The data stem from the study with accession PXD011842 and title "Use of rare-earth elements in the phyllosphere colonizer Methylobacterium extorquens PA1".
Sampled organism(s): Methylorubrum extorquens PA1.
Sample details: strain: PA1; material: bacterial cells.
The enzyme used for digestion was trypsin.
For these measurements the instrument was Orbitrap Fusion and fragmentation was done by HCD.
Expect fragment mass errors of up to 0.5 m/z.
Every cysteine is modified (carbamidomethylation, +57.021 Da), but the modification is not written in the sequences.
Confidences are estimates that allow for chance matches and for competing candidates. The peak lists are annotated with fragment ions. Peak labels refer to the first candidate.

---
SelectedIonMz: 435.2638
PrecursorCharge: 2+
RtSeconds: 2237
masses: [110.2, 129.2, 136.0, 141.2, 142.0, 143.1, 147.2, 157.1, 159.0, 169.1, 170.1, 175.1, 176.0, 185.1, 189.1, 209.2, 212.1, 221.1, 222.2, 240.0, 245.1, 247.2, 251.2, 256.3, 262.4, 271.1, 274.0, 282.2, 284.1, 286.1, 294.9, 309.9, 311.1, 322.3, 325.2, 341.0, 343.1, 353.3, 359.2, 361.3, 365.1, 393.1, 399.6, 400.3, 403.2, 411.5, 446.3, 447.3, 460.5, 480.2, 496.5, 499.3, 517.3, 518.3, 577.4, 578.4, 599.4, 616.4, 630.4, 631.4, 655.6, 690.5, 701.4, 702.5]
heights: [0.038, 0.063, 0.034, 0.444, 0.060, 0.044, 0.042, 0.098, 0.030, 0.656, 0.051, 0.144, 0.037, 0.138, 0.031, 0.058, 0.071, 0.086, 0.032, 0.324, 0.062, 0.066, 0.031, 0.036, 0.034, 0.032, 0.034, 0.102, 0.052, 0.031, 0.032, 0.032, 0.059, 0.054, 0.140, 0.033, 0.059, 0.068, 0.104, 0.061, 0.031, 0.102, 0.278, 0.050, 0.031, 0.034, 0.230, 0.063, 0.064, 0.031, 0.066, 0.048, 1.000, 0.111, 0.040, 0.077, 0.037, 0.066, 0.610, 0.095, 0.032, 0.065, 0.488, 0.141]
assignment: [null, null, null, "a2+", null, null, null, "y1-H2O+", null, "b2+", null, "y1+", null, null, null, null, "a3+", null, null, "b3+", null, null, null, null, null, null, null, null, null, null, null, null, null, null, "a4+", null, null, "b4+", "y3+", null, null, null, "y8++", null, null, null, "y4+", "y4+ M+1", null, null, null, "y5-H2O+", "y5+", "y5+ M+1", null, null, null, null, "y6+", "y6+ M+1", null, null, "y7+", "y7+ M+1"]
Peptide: APAIASALR - firm, 99%
Modifications: none | Molecular formula: C38H68N12O11 | Theoretical neutral mass: 868.5131 Da | Explained intensity: 69% | Observed mass: 868.513 Da | Order taken from the database: A7-L8